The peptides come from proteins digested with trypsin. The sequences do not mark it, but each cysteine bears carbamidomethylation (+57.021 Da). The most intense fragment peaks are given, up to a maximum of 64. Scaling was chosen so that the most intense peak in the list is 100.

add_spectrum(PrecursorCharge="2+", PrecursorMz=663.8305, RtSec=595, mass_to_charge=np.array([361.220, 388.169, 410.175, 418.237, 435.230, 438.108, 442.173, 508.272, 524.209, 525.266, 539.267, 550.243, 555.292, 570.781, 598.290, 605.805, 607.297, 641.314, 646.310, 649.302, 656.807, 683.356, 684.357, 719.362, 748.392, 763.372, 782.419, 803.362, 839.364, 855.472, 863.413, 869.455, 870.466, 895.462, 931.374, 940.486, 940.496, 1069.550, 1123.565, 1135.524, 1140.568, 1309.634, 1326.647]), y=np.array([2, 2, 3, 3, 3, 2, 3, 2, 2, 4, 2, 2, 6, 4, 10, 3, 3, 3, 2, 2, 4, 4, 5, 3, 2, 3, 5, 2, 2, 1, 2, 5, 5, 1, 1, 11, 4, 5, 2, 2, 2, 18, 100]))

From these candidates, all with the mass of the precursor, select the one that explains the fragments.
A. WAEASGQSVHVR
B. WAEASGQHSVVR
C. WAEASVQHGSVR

WAEASVQHGSVR, option C.

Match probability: 99%
Identified fragments: 361.220 (y3), 418.237 (y4), 555.292 (y5), 683.356 (y6), 782.419 (y7), 869.455 (y8), 435.230 (y8^2+), 940.496 (y9), 1069.550 (y10), 1140.568 (y11), 570.781 (y11^2+), 1123.565 (y11-NH3), 1135.524 (b11-NH3), 1326.647 (precursor), 870.466 (y8 isotope)